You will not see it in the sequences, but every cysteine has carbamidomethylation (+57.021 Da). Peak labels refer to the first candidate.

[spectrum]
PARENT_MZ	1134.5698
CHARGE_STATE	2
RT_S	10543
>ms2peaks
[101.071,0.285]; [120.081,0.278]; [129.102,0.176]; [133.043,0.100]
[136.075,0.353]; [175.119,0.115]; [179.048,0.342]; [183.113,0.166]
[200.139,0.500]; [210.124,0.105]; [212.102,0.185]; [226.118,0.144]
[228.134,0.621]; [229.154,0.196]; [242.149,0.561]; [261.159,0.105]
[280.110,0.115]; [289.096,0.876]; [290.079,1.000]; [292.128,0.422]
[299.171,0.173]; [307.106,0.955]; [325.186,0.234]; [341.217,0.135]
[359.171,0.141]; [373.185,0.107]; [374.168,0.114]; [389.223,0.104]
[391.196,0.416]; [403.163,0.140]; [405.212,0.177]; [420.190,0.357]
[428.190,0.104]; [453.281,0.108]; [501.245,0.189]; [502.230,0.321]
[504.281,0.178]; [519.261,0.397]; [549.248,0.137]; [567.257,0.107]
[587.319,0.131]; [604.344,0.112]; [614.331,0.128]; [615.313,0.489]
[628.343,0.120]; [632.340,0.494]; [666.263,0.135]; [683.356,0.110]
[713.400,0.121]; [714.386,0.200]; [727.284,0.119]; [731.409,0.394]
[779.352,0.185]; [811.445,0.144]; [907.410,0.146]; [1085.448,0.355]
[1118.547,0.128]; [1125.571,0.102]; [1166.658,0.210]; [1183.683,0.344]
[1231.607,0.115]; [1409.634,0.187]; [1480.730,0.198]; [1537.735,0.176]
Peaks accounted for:
179.05	y1 +C
307.11	y2 +Q
420.19	y3 +L
567.26	y4 +F
727.28	y5 +C
1085.45	y8 +PNF
1409.63	y11 +PLN
1537.74	y12 +K
228.13	b2 +QV
391.20	b3 +Y
519.26	b4 +Q
632.34	b5 +I
731.41	b6 +V
1183.68	b10
289.10	y2-H2O
290.08	y2-NH3
403.16	y3-NH3
549.25	y4-H2O
210.12	b2-H2O
373.19	b3-H2O
374.17	b3-NH3
501.25	b4-H2O
502.23	b4-NH3
614.33	b5-H2O
615.31	b5-NH3
713.40	b6-H2O
714.39	b6-NH3
1166.66	b10-NH3
101.07	a1
200.14	a2
604.34	a5
1125.57	p-H2O(2+)
212.10	int NP
242.15	int QI
261.16	int FL
292.13	int YQ
325.19	int PLN
341.22	int QIV
359.17	int PNF
405.21	int YQI
453.28	int KPLN
504.28	int VYQI
779.35	int PNFCFL
120.08	immonium F
133.04	immonium C(cam)
136.08	immonium Y
Peptide: QVYQIVKPLNPNFCFLQC (confident)
PTMs: only the fixed ones | Calculated monoisotopic mass: 2267.1231 Da | Precursor mass error: +0.9 ppm | Intensity explained: 84% | Protein: N-acetylneuraminate-9-phosphate synthase (NANS, Q9NR45) | Location: 167-184 | Neutral mass: 2267.125 Da | Stretches of unproven order: Q1-V2, P8-N10, P11-F13

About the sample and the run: The specimen is from Homo sapiens. Conditions of this sample: material: prostate tissue (FFPE radical prostatectomy); extract: whole cell protein extract, SAX fractionated; method: Super-SILAC spike-in reference, Q Exactive. Precursors were fragmented using HCD.